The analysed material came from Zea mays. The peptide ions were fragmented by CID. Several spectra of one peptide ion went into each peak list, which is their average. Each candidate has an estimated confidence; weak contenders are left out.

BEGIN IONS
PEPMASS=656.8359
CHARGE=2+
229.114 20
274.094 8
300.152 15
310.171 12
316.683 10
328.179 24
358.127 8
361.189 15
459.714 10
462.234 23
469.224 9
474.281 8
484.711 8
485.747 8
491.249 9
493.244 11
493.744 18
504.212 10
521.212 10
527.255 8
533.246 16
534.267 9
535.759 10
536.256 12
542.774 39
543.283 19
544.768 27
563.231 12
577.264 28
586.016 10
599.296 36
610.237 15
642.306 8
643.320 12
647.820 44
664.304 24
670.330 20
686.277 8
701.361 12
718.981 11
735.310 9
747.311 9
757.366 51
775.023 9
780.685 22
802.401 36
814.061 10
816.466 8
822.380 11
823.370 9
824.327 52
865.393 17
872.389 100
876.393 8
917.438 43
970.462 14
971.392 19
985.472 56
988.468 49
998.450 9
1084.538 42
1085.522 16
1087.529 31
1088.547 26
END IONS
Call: EVVLDSAHTWR - 99%
Modified residues: none
Cleavages seen: 8 of 10
Peak labels: 229.114 [b(2)+], 310.171 [b(3)-H2O+], 328.179 [b(3)+], 361.189 [y(2)+], 462.234 [y(3)+], 493.244 [y(8)++], 534.267 [y(9)-NH3++], 542.774 [y(9)++], 543.283 [y(9)++ isotope], 599.296 [y(4)+], 643.320 [b(6)+], 647.820 [p-H2O++], 670.330 [y(5)+], 757.366 [y(6)+], 872.389 [y(7)+], 985.472 [y(8)+], 1084.538 [y(9)+]